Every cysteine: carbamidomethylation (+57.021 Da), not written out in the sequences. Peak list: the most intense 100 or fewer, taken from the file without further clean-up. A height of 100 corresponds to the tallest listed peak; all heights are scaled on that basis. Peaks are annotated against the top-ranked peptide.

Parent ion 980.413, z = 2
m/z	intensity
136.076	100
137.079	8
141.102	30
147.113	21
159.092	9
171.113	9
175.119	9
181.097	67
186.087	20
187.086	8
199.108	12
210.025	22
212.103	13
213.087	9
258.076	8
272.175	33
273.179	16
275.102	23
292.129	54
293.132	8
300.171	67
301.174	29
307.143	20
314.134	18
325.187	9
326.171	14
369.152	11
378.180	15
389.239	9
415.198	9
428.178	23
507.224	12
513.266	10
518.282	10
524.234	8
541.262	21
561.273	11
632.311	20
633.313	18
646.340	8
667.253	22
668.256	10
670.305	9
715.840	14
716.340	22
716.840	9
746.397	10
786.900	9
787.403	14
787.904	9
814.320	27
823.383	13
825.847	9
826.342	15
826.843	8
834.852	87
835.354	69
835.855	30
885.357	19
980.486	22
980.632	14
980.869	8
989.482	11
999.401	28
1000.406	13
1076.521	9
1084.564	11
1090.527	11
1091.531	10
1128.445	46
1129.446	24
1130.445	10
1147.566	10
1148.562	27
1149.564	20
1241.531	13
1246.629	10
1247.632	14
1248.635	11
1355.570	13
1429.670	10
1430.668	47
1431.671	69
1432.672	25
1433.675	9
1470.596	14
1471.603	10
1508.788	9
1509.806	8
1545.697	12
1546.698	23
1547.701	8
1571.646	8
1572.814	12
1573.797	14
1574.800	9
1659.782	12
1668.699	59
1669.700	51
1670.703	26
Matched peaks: 147.11 [y1+ +K], 307.14 [y2+ +C], 378.18 [y3+ +A], 507.22 [y4+ +E], 667.25 [y5+ +C], 814.32 [y6+ +F], 885.36 [y7+ +A], 999.40 [y8+ +N], 1128.45 [y9+ +E], 1241.53 [y10+ +I], 1355.57 [y11+ +N], 1470.60 [y12+ +D], 1571.65 [y13+ +T], 1668.70 [y14+ +P], 834.85 [y14++], 292.13 [b2+ +YQ], 825.85 [y14-H2O++], 826.34 [y14-NH3++], 275.10 [b2-NH3+], 314.13 [internal PTD], 428.18 [internal PTDN], 541.26 [internal PTDNI], 670.31 [internal PTDNIE], 136.08 [imm. Y], 137.08 [imm. Y isotope], 293.13 [b2+ isotope], 668.26 [y5+ isotope], 826.84 [y14-NH3++ isotope], 835.35 [y14++ isotope], 835.86 [y14++ 2nd isotope], 1000.41 [y8+ isotope], 1129.45 [y9+ isotope], 1130.45 [y9+ 2nd isotope], 1471.60 [y12+ isotope], 1669.70 [y14+ isotope], 1670.70 [y14+ 2nd isotope]
ID: YQPTDNIENAFCEACK (secure)
PTMs: only the fixed ones; Chemical formula: C82H122N22O30S2; Monoisotopic mass: 1958.8139 Da; From protein: VWFC domain-containing protein (PLOB_00028322, A0ABN8NUE2); Species: Porites lobata

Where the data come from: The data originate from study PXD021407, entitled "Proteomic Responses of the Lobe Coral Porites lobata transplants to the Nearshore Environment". Sample from Porites lobata. Coral host S9 fraction in 6 M urea, centrifuged to remove zooxanthellae; reduced, alkylated, trypsin-digested; nanoLC C18 (5-35% acetonitrile, 90 min) on Q Exactive, top-20 DDA, triplicate injections, QC every 5th injection. Conditions of this sample: material: coral fragment; extract: host S9 post-mitochondrial protein fraction, tryptic digest. Proteins were subjected to digestion with trypsin. The peptide ions were fragmented by HCD; the mass spectrometer was Q Exactive.